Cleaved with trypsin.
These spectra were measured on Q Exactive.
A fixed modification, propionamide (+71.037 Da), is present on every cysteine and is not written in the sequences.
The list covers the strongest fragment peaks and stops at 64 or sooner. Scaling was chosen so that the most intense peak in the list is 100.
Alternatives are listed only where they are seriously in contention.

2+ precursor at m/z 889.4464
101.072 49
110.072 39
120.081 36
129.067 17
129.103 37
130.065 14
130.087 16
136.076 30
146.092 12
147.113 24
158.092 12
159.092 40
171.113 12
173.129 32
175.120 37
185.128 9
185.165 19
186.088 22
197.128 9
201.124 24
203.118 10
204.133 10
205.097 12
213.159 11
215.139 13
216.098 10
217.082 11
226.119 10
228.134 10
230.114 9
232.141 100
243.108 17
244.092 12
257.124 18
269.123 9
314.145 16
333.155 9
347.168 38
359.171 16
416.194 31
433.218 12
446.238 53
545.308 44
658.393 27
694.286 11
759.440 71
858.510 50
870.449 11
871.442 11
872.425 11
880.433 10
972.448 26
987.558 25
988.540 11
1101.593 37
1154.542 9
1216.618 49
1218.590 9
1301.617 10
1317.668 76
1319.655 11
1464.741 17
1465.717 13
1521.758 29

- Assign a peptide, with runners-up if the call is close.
  1) AGQGFTDNEVTLVVDGR | probable

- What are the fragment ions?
  y1 = 175.120 | y2 = 232.141 | y3 = 347.168 | y4 = 446.238 | y5 = 545.308 | y6 = 658.393 | y7 = 759.440 | y8 = 858.510 | y9 = 987.558 | y10 = 1101.593 | y11 = 1216.618 | y12 = 1317.668 | y13 = 1464.741 | y14 = 1521.758 | b2 = 129.067 | b3 = 257.124 | b4 = 314.145 | y1-NH3 = 158.092 | a2 = 101.072 | parent-H2O²⁺ = 880.433 | internal VT-CO = 173.129 | internal LV-CO = 185.165 | internal GQ = 186.088 | internal TL-H2O = 197.128 | internal VT = 201.124 | internal GF = 205.097 | internal LV = 213.159 | internal TL = 215.139 | internal NE-CO = 216.098 | internal TD = 217.082 | internal GQG = 243.108 | internal NE = 244.092 | internal QGF = 333.155 | imm(F) = 120.081

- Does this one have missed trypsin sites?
  No.

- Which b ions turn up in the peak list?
  b2, b3 and b4.

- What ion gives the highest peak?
  m/z 232.141 corresponds to y2, i.e. the last 2 residues (GR), charge 1+.

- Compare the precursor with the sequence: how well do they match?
  Calculation gives m/z 889.4394, hence an error of +7.9 ppm.